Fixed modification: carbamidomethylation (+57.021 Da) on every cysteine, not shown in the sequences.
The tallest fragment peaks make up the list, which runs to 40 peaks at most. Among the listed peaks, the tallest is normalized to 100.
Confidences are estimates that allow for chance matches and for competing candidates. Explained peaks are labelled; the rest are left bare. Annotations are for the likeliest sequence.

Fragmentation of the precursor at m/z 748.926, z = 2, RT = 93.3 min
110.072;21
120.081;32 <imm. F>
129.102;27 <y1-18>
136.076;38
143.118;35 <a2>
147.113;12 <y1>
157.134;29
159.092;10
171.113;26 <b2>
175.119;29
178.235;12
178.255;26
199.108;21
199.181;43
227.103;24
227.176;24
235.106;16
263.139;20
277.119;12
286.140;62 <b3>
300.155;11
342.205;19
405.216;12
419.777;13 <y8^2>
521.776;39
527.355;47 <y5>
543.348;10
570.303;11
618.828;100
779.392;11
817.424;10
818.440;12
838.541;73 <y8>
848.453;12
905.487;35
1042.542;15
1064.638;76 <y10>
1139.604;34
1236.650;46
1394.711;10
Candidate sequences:
1. GIDFPEPTLPVAIK (good, 85%)
Modifications: none; Chemical formula: C71H113N15O20; Calculated monoisotopic mass: 1495.8286 Da; Explained intensity: 36%; Cleavages seen: 6 of 13; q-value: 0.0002

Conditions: The specimen is from Moorella thermoacetica ATCC 39073. Sample details: strain: ATCC 39073. The peptides result from digestion with trypsin. Instrument = Orbitrap Fusion Lumos; fragmentation = HCD.